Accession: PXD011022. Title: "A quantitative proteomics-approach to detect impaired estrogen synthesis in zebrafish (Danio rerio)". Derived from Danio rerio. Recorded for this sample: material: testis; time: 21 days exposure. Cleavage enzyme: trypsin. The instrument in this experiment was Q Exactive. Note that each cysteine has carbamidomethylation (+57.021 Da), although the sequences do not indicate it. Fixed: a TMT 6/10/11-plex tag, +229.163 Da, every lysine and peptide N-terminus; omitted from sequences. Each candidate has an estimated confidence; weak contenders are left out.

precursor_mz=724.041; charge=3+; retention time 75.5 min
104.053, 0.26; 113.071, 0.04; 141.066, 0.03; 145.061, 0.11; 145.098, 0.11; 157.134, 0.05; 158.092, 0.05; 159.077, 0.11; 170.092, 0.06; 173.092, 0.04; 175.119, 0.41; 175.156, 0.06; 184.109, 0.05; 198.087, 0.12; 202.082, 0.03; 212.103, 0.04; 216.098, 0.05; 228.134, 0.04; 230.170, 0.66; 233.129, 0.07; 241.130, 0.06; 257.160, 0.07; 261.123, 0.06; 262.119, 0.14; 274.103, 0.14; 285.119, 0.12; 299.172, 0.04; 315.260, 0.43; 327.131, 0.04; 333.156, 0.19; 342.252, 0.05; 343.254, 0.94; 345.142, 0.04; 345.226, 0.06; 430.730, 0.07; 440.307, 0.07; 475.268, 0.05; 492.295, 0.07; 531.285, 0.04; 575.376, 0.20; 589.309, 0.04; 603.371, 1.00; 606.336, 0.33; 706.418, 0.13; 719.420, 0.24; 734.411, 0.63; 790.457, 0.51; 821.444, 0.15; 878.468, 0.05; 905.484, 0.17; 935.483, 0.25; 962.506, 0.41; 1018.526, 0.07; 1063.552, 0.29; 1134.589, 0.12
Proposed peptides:
* IPYMSGGTATGDAINFAVR (99%)
Elemental formula: C93[13C]4H153N24[15N]O29S | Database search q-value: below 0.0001 | Neutral mass: 2169.101 Da
Peak identities: 175.12 = y1, 345.23 = y3, 492.30 = y4, 606.34 = y5, 719.42 = y6, 790.46 = y7, 905.48 = y8, 962.51 = y9, 1063.55 = y10, 1134.59 = y11, 343.25 = b1, 440.31 = b2, 603.37 = b3, 734.41 = b4, 821.44 = b5, 878.47 = b6, 935.48 = b7, 158.09 = y1-NH3, 257.16 = y2-NH3, 475.27 = y4-NH3, 589.31 = y5-NH3, 1018.53 = b8-H2O, 315.26 = a1, 575.38 = a3, 706.42 = a4, 141.07 = int GT-H2O, 145.06 = int SG, 145.10 = int TA-CO, 159.08 = int GT, 173.09 = int TA, 198.09 = int GGT-H2O, 202.08 = int SGG, 216.10 = int GGT, 228.13 = int IN, 233.13 = int PY-CO, 261.12 = int PY, 262.12 = int NF, 274.10 = int TGD, 299.17 = int AIN, 333.16 = int NFA, 345.14 = int ATGD, 104.05 = imm. M, 230.17 = cleaved tag